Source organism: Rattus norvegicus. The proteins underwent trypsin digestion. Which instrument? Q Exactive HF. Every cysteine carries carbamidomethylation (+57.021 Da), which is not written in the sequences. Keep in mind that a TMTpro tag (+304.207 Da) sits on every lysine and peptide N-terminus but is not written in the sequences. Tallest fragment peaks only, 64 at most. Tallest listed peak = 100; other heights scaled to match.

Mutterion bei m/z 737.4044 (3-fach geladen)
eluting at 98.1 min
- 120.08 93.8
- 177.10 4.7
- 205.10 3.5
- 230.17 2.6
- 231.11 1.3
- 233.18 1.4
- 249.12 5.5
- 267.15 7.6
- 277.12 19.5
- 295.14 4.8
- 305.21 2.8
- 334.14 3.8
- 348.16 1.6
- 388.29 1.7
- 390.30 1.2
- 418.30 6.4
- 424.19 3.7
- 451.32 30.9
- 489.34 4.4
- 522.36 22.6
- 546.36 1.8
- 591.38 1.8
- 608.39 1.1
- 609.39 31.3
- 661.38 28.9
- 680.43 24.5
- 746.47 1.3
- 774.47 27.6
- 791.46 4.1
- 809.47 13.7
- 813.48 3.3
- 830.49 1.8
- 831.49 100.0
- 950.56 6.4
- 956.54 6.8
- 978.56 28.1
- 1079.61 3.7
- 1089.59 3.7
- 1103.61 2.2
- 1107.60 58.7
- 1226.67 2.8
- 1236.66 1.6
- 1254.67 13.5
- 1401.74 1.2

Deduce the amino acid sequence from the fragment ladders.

At charge 3+, a precursor m/z of 737.4044 gives a neutral mass of 2209.191 Da.

y ions: C-terminus first, starting mass water plus a proton (19.018):
y1 451.32: +432.30 = K(+304.21)
y2 522.36: +71.04 = A
y3 609.39: +87.03 = S
y4 680.43: +71.04 = A
y5 809.47: +129.04 = E
y6 956.54: +147.07 = F
y7 1103.61: +147.07 = F
What is left from the last y ion to MH+: 1106.59 = an open gap

b series read N-terminus first; origin at a proton (1.007):
b1 418.30: +417.29 = L/I with the terminal +304.21
b2 489.34: +71.04 = A
b3 546.36: +57.02 = G
b4 661.38: +115.02 = D
b5 774.47: +113.09 = L/I
b6 831.49: +57.02 = G
b7 978.56: +147.07 = F
b8 1107.60: +129.04 = E
b9 1254.67: +147.07 = F
b10 1401.74: +147.07 = F

The assignment is LAGDLGFEFFEASAK, and calculation gives its mass as 2209.192 Da. The mass differences alone cannot distinguish L from I.

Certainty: secure, 99%
Fragment matches: 120.08: immonium F, 177.10: internal GF-CO, 205.10: internal GF, 249.12: internal FE-CO, 267.15: internal FF-CO, 277.12: internal FE, 295.14: internal FF, 305.21: whole tag, 334.14: internal GFE, 348.16: internal FEA, 390.30: a1, 418.30: b1, 424.19: internal FEF, 451.32: y1, 489.34: b2, 522.36: y2, 546.36: b3, 591.38: y3-H2O, 609.39: y3, 661.38: b4, 680.43: y4, 746.47: a5, 774.47: b5, 791.46: y5-H2O, 809.47: y5, 813.48: b6-H2O, 831.49: b6, 950.56: a7, 956.54: y6, 978.56: b7, 1079.61: a8, 1089.59: b8-H2O, 1103.61: y7, 1107.60: b8, 1226.67: a9, 1236.66: b9-H2O, 1254.67: b9, 1401.74: b10